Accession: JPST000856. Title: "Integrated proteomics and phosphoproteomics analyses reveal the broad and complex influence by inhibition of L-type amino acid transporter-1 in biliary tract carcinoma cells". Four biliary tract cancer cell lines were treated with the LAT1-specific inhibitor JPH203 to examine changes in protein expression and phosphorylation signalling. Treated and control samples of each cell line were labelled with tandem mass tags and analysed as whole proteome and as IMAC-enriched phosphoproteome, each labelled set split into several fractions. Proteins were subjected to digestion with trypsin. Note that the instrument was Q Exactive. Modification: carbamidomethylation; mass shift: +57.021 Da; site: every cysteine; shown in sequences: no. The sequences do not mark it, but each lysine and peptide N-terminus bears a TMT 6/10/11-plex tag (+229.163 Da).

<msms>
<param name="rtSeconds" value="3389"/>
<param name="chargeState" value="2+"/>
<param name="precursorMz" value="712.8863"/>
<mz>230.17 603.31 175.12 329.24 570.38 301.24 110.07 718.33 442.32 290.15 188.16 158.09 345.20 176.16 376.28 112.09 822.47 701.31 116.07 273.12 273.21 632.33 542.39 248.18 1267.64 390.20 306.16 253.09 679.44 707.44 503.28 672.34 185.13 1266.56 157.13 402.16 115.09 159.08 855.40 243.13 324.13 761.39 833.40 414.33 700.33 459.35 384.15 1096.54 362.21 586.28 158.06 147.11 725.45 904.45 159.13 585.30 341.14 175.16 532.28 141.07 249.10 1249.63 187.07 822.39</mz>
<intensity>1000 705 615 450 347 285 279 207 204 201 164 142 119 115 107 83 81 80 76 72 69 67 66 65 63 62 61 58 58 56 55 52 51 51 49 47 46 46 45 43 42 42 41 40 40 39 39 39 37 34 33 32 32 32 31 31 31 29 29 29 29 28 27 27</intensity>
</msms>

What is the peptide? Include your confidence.
VIQHN(+0.98)ALEDR (high, 99%)

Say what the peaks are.
immonium H (110.07); immonium R-NH3 (112.09); AL-CO internal (157.13); y1-NH3 (158.09); N(+0.98)A-CO internal (159.08); y1 (175.12); AL internal (185.13); N(+0.98)A internal (187.07); tag ion (230.17); LE internal (243.13); HN(+0.98) internal (253.09); y2-NH3 (273.12); y2 (290.15); a1 (301.24); HN(+0.98)A internal (324.13); b1 (329.24); y3-NH3 (402.16); a2 (414.33); b2 (442.32); y4 (532.28); a3 (542.39); b3 (570.38); y5-H2O (585.30); y5-NH3 (586.28); y5 (603.31); a4 (679.44); y6-H2O (700.33); y6-NH3 (701.31); b4 (707.44); y6 (718.33); b5 (822.47); y7 (855.40); y9 (1096.54)

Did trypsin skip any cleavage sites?
No missed cleavages.

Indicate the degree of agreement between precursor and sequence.
The calculated m/z is 712.8884, so the error is -2.9 ppm.